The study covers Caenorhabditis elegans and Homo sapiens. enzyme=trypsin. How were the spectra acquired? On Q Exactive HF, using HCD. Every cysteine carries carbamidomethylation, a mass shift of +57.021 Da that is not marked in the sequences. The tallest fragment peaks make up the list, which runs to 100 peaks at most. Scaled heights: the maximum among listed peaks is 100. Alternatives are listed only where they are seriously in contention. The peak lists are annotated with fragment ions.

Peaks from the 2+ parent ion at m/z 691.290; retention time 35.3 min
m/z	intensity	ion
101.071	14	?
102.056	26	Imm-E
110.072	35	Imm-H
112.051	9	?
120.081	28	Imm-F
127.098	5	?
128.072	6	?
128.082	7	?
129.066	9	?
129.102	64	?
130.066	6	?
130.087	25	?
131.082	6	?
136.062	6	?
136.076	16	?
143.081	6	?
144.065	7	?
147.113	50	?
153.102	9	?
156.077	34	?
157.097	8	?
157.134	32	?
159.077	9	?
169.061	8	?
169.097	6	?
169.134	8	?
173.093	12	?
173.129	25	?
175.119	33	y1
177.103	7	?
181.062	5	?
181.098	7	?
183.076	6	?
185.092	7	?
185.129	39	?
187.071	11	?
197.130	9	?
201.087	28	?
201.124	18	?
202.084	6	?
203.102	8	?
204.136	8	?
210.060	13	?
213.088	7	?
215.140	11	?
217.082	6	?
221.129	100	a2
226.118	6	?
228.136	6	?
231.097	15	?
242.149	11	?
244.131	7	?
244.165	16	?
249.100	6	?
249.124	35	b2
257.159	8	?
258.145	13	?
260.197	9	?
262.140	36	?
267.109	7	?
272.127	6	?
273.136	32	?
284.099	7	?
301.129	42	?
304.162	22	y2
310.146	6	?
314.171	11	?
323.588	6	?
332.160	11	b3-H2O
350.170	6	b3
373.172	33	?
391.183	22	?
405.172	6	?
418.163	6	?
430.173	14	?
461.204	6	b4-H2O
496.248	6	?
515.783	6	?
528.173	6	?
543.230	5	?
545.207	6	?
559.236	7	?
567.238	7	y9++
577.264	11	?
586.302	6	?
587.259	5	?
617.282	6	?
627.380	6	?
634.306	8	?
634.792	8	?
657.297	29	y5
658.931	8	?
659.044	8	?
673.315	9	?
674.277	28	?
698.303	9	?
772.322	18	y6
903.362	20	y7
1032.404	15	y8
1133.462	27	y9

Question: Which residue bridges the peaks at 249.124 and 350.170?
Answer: Spacing 101.046 -> threonine (T), residue mass 101.048.

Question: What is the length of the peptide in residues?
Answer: It has 11 residues.

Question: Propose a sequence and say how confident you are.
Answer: TFTEMDSHEER
Assignment confidence: confident, 99%
Lower-ranked matches: none in contention

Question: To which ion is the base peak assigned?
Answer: m/z 221.129: a2, the first 2 residues (TF), charge 1+, minus CO.

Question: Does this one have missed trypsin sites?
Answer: None were missed.